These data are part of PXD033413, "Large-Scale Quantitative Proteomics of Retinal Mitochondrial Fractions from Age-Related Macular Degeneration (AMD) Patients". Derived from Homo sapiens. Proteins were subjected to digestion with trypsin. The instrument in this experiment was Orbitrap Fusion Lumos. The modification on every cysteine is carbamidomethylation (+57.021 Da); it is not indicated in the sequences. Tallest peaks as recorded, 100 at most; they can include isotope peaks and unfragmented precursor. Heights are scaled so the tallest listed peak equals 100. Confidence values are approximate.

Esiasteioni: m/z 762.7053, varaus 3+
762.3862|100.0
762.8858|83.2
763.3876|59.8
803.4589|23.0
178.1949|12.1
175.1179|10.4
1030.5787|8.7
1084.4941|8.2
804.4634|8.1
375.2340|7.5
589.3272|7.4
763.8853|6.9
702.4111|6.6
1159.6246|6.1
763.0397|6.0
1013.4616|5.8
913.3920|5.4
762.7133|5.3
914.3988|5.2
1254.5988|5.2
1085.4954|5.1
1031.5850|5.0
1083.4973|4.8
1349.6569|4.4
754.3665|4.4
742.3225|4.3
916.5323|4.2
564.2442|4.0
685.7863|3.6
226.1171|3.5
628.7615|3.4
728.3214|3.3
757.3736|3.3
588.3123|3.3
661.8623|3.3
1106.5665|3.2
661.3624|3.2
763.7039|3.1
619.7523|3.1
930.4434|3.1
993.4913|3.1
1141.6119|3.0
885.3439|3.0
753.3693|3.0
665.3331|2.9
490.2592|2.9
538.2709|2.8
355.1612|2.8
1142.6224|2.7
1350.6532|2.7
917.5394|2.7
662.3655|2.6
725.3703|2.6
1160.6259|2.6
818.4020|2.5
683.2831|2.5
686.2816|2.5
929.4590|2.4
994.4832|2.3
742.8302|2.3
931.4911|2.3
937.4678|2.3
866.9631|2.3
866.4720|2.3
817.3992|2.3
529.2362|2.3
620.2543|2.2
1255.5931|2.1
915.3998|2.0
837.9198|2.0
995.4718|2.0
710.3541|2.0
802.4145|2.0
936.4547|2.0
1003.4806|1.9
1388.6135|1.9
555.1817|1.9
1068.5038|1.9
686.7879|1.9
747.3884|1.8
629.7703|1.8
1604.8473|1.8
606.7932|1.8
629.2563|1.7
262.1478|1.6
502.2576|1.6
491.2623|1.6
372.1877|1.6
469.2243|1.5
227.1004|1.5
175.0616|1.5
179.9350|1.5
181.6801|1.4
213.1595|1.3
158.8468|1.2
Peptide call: (fo)-M(ox)ENHKSNNKENITIVDISR
Match confidence: 0.40
Other contenders: M(ox)ENHKS(fo)NNKENITIVDISR (prob. 0.35)
Too few site-determining ions to place the modification firmly.
Explained peaks (top candidate): y1 175.1179 | internal IV 213.1595 | y2 262.1478 | internal NKE 372.1877 | y3 375.2340 | y4 490.2592 | y4+i 491.2623 | b9(2+) 564.2442 | y5 589.3272 | b10-H2O(2+) 619.7523 | b10-H2O(2+)+i 620.2543 | b10(2+) 628.7615 | b11(2+) 685.7863 | b11(2+)+i 686.2816 | b11(2+)+2i 686.7879 | y6 702.4111 | b12(2+) 742.3225 | b12(2+)+i 742.8302 | y7 803.4589 | y7+i 804.4634 | b7 885.3439 | y8 916.5323 | y8+i 917.5394 | y9 1030.5787 | y9+i 1031.5850 | y10-H2O 1141.6119 | y10-H2O+i 1142.6224 | y10 1159.6246 | y10+i 1160.6259